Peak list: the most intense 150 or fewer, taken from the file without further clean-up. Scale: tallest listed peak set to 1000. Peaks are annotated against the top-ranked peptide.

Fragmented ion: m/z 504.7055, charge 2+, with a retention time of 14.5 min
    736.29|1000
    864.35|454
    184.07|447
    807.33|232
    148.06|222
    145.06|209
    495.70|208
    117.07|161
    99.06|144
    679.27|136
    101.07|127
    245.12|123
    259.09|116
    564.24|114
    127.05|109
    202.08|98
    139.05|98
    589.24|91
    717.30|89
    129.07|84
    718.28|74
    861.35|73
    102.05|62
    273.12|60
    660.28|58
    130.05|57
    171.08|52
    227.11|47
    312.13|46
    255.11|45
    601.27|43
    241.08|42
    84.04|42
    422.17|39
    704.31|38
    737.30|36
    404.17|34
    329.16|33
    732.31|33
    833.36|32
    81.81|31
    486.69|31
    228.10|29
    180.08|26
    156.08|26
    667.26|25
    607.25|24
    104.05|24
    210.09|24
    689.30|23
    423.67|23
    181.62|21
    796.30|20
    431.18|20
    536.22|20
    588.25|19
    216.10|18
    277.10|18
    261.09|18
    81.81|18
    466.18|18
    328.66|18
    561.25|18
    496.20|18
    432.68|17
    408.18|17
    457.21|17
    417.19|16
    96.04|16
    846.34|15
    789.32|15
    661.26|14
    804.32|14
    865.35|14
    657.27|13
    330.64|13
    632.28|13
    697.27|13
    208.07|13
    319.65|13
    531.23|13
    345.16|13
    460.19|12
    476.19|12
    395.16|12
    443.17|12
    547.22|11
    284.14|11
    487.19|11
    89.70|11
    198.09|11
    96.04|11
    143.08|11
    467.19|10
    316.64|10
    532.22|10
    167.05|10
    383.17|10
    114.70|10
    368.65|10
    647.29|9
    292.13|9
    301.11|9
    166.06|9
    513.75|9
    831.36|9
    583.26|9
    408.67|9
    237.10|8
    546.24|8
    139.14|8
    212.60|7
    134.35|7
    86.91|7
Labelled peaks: 84.04 = imm E-H2O, 101.07 = internal GA-CO, 102.05 = imm E, 104.05 = imm M, 117.07 = a2, 127.05 = b2-H2O, 129.07 = internal GA, 130.05 = y1-H2O, 145.06 = b2, 148.06 = y1, 184.07 = b3-H2O, 198.09 = internal SGA-H2O, 202.08 = b3, 216.10 = internal SGA, 245.12 = a4, 255.11 = b4-H2O, 259.09 = y2-H2O, 261.09 = internal ME, 273.12 = b4, 277.10 = y2, 292.13 = b7-H2O++, 301.11 = internal GAGD, 312.13 = b5-H2O, 329.16 = internal GDR, 368.65 = y6++, 395.16 = y7-H2O++, 404.17 = y7++, 417.19 = internal RME, 422.17 = b9-H2O++, 423.67 = y8-H2O++, 431.18 = b9++, 432.68 = y8++, 476.19 = y9++, 495.70 = p-H2O++, 496.20 = p-H2O++ 13C, 532.22 = internal DRME, 546.24 = y4-H2O, 547.22 = y4-NH3, 564.24 = y4, 583.26 = b7-H2O, 601.27 = b7, 661.26 = y5-H2O, 679.27 = y5, 704.31 = a8, 718.28 = y6-H2O, 732.31 = b8, 736.29 = y6, 737.30 = y6 13C, 789.32 = y7-H2O, 807.33 = y7, 833.36 = a9, 846.34 = y8-H2O, 861.35 = b9, 864.35 = y8, 865.35 = y8 13C
Leading candidate: GSGAGDRMEE
ID confidence: 99%
Mass error: -1.4 ppm
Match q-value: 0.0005

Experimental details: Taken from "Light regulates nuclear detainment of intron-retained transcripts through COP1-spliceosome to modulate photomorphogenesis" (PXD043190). Species of origin: Arabidopsis thaliana. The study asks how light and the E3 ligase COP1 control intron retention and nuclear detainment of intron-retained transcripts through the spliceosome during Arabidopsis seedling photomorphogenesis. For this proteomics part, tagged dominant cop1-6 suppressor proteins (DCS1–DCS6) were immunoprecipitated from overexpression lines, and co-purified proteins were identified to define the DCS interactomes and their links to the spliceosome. The sample: genotype: DCS3 overexpression (HA tag); treatment: immunoprecipitation bait DCS3 (HA tag). Digestion of the proteins employed trypsin. The mass spectrometer used was Orbitrap Fusion, with HCD as the fragmentation method.